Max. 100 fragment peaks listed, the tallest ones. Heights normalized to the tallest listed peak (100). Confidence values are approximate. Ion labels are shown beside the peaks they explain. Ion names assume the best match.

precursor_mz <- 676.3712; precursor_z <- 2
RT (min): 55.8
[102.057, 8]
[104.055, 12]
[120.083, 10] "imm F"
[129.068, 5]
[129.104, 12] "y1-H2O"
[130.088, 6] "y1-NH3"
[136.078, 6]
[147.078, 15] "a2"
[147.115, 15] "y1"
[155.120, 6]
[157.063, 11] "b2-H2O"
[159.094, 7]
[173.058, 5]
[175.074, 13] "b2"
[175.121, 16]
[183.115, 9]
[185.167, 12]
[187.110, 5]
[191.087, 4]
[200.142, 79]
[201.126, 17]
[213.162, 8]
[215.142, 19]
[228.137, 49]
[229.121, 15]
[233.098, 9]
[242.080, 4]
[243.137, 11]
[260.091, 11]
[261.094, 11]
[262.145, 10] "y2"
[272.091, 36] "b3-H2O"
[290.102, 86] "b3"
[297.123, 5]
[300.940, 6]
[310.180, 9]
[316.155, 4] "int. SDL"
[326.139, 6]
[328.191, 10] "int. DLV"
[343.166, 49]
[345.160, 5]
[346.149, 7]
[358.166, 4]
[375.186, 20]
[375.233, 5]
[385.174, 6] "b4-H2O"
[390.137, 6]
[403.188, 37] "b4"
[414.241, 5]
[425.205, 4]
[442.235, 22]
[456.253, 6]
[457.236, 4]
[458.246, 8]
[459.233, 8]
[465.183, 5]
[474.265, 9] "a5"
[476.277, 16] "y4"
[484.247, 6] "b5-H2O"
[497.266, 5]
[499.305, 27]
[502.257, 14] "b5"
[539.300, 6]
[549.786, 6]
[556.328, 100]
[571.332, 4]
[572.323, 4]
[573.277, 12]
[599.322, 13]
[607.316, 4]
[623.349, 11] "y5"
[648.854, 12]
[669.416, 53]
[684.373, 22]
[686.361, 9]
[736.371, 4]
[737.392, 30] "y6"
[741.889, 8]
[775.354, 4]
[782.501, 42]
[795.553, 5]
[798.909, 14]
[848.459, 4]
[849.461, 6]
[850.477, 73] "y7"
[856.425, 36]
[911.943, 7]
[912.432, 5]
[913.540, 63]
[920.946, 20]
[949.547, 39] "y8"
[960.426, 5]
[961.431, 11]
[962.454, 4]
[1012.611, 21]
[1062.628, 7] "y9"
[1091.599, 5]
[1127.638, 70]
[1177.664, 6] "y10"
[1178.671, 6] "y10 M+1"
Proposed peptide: SSDLVINFTLDK [very high]
Theoretical neutral mass: 1350.7031 Da
Error: +18.3 ppm
Explained intensity: 30%
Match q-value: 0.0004
Source protein: DUF1310 domain-containing protein (MX635_00210, A0AAW8R7F6)
Location: 90-101
Organism: Carnobacterium divergens
Order taken from the database: T9-L10

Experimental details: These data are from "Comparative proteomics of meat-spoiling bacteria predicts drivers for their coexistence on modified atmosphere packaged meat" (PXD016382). Sample conditions: material: bacterial cells; medium: meat simulation medium; time: exponential growth phase. The protease used was trypsin. Mass spectrometer Q Exactive HF-X, fragmentation HCD.